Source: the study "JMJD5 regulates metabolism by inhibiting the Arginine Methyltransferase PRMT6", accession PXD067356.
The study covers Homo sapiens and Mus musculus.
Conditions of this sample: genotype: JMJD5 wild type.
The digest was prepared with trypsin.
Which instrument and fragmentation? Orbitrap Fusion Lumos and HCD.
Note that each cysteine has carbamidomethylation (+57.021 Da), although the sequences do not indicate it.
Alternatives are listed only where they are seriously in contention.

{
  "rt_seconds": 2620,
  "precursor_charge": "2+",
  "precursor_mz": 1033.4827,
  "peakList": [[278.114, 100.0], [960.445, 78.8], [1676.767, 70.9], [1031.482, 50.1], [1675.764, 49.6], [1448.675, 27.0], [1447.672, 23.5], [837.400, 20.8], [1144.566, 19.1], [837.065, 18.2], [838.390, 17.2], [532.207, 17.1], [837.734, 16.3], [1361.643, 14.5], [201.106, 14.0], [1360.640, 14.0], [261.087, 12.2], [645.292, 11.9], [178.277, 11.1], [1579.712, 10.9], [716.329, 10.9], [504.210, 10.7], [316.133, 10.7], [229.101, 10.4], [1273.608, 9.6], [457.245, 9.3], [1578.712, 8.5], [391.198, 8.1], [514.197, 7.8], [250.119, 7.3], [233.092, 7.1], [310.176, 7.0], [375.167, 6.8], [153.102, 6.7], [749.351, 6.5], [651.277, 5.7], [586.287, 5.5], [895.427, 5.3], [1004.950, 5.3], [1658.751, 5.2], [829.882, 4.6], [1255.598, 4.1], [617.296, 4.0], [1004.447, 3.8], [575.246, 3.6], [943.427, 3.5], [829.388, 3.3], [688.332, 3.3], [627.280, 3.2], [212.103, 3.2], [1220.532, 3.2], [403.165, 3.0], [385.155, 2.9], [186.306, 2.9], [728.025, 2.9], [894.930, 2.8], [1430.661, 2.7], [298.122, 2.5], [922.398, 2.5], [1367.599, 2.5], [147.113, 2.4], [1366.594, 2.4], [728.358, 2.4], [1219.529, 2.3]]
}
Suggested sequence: YNIPMSSEIAPNYEFYK (confidence 99%)
Modified residues: none | Share of listed intensity explained: 82% | Backbone bonds with an ion: 14 of 16 | Measured neutral mass: 2064.951 Da | Stretches of unproven order: Y1-N2, P11-N12
Fragment annotation: 278.114 [b_2], 960.445 [y_7], 1676.767 [y_14 M+1], 1031.482 [y_8], 1675.764 [y_14], 1448.675 [y_12 M+1], 1447.672 [y_12], 1144.566 [y_9], 838.390 [y_14²⁺], 532.207 [internal-PMSSE], 1361.643 [y_11 M+1], 201.106 [internal-PM-CO], 1360.640 [y_11], 261.087 [b_2-NH3], 645.292 [internal-PMSSEI], 1579.712 [y_13 M+1], 504.210 [internal-PNYE], 316.133 [internal-PMS], 229.101 [internal-PM], 1273.608 [y_10], 457.245 [y_3], 1578.712 [y_13], 391.198 [b_3], 250.119 [a_2], 310.176 [y_2], 375.167 [internal-PNY], 749.351 [y_5], 651.277 [internal-PNYEF], 586.287 [y_4], 895.427 [y_15²⁺ M+1], 1658.751 [y_14-NH3], 829.882 [y_14-H2O²⁺ M+1], 1255.598 [y_10-H2O], 943.427 [y_7-NH3], 829.388 [y_14-H2O²⁺], 212.103 [internal-PN], 403.165 [internal-PMSS], 894.930 [y_15²⁺], 298.122 [internal-PMS-H2O], 922.398 [b_8], 147.113 [y_1]